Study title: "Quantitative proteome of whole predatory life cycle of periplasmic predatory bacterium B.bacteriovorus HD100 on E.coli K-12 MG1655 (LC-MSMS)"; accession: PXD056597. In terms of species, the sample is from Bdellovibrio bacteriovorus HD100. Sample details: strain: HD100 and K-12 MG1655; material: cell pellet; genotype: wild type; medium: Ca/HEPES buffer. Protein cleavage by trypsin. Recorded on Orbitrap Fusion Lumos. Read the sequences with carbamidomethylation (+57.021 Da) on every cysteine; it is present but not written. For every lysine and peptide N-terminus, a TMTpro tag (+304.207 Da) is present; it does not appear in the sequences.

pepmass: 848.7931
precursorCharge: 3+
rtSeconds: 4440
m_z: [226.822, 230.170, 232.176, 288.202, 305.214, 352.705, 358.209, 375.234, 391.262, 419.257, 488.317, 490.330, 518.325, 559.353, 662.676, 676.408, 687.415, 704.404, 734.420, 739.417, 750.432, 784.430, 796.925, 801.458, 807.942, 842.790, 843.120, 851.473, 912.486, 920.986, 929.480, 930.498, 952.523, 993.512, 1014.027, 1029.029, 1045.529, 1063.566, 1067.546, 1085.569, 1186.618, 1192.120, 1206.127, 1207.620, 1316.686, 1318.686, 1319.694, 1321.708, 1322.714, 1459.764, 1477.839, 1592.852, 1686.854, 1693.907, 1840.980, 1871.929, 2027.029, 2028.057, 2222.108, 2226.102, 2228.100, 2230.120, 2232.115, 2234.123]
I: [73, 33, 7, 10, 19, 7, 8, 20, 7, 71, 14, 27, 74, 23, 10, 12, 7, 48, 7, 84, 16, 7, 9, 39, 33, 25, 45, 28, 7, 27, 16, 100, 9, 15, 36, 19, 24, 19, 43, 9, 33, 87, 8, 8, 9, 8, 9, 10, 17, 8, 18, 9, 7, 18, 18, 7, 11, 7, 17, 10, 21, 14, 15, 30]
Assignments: y2 at 288.202, y3 at 375.234, y4 at 488.317, y5 at 559.353, y6 at 687.415, y7 at 801.458, y8 at 930.498, y9 at 1045.529, y10 at 1477.839, y10²⁺ at 739.417, y11 at 1592.852, y11²⁺ at 796.925, y12 at 1693.907, y13 at 1840.980, y13²⁺ at 920.986, y14 at 2027.029, y14²⁺ at 1014.027, y15²⁺ at 1063.566, b1 at 419.257, b2 at 518.325, b3 at 704.404, b4 at 851.473, b5 at 952.523, b6 at 1067.546, b7²⁺ at 750.432, b8²⁺ at 807.942, b10²⁺ at 929.480, b11²⁺ at 993.512, b12²⁺ at 1029.029, b13²⁺ at 1085.569, y3-NH3 at 358.209, y7-NH3 at 784.430, y8-H2O at 912.486, a1 at 391.262, a2 at 490.330, a3 at 676.408, prec-H2O³⁺ at 842.790, prec-NH3³⁺ at 843.120, tag ion at 305.214
Rank 1: NVWFTDKDENQALSLR
Reliability: very high
Modified residues: only the fixed ones
Chemical formula: C101[13C]14H180N26[15N]4O34
Precursor error: -2.1 ppm
Backbone bonds with an ion: 14 of 15
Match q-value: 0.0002